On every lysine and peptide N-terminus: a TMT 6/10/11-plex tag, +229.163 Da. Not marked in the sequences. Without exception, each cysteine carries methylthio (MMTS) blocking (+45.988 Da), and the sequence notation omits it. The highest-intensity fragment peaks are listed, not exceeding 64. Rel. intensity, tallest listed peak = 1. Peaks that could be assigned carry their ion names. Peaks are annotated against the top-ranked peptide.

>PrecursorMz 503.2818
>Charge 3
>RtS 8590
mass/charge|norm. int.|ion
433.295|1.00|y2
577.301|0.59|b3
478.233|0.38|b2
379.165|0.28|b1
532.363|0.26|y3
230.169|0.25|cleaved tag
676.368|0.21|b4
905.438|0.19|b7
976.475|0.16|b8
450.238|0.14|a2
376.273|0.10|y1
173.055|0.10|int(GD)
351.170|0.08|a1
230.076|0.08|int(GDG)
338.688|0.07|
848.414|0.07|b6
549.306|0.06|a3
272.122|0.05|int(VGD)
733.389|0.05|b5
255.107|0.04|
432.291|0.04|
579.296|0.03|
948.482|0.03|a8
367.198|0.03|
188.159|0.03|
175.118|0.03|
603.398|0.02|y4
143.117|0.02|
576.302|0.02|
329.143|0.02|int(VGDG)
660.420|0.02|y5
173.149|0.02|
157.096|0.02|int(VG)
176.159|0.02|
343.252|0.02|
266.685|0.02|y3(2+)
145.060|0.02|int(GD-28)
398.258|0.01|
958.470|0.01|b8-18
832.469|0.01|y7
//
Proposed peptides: {"CVVVGDGAVGK": "confident, 99%"}
Modifications: only the fixed ones
Formula: C59[13C]8H116N14[15N]2O18S2
Explained intensity: 92%
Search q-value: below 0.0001
Residues whose order the peaks leave open: none

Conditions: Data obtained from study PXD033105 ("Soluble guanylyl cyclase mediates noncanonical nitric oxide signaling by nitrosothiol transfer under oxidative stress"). Organisms in this study: Mus musculus and Rattus norvegicus. Enzymatic digestion was performed using trypsin. Instrument = Q Exactive HF.